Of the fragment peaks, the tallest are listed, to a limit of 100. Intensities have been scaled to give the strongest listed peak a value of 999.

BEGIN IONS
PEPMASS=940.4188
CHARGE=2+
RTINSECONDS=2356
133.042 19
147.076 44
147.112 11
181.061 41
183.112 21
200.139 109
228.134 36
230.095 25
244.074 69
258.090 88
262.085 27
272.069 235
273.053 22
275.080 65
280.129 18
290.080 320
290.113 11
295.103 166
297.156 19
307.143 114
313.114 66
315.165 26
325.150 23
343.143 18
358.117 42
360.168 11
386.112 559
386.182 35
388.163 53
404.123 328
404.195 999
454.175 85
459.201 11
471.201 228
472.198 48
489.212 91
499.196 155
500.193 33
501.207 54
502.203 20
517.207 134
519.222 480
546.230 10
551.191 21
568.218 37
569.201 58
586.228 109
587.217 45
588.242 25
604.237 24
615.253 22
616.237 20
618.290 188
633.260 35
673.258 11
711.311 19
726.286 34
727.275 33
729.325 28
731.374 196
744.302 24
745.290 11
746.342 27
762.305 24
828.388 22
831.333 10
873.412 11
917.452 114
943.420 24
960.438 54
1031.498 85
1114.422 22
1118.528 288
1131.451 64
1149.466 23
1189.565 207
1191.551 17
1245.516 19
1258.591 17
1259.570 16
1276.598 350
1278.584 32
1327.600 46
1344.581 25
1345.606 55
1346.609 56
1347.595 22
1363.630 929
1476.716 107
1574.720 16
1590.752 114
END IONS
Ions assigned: [(133.042, "immonium C(cam)"), (147.112, "y1"), (200.139, "internal-NI-CO"), (228.134, "internal-NI"), (230.095, "internal-PC[Carbamidomethyl]-CO"), (258.090, "internal-PC[Carbamidomethyl]"), (262.085, "a2"), (272.069, "b2-H2O"), (275.080, "internal-C[Carbamidomethyl]N"), (290.080, "b2"), (290.113, "y2-NH3"), (297.156, "internal-NIS-H2O"), (307.143, "y2"), (315.165, "internal-NIS"), (386.112, "b3-H2O"), (386.182, "y3-H2O"), (388.163, "internal-C[Carbamidomethyl]NI"), (404.123, "b3"), (404.195, "y3"), (459.201, "internal-ASNW"), (489.212, "a4"), (499.196, "b4-H2O"), (501.207, "y4-H2O"), (517.207, "b4"), (519.222, "y4"), (586.228, "b5-H2O"), (587.217, "b5-NH3"), (604.237, "b5"), (618.290, "y5"), (673.258, "b6-H2O"), (731.374, "y6"), (744.302, "b7-H2O"), (762.305, "b7"), (831.333, "b8-H2O"), (917.452, "y7"), (1031.498, "y8"), (1118.528, "y9"), (1131.451, "b10-H2O"), (1149.466, "b10"), (1189.565, "y10"), (1245.516, "b11-NH3"), (1258.591, "y11-H2O"), (1259.570, "y11-NH3"), (1276.598, "y11"), (1344.581, "b12-NH3"), (1345.606, "y12-H2O"), (1346.609, "y12-NH3"), (1363.630, "y12"), (1476.716, "y13"), (1590.752, "y14")]
What it could be: {"EC[Carbamidomethyl]NISSASNWLVDPC[Carbamidomethyl]K": "99%"}
Molecular formula: C78H122N22O28S2; Mass error: -0.5 ppm; Matched intensity: 82%; Backbone bonds with an ion: 14 of 15; Protein's organism: Nezara viridula; Measured neutral mass: 1878.823 Da

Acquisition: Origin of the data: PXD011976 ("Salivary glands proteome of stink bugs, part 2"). Sample organism: Nezara viridula. Salivary gland proteomes of two phytophagous stink bugs, the invasive brown marmorated stink bug and the native southern green stink bug, were characterised by LC-MS/MS to compare salivary protein functions relevant to plant-insect interactions. This part of the dataset holds the southern green stink bug sample. Salivary glands from four mature females dissected, crushed and sonicated in extraction buffer; reduced, alkylated, cleaned up with a 2D Clean-Up Kit, digested in solution with trypsin; LC-MS/MS on Q Exactive Plus, positive ion mode. Experimental condition: material: salivary glands; sex and stage: mature female; extract: soluble protein extract, trypsin digest. The protease used was trypsin. Which instrument? Q Exactive Plus.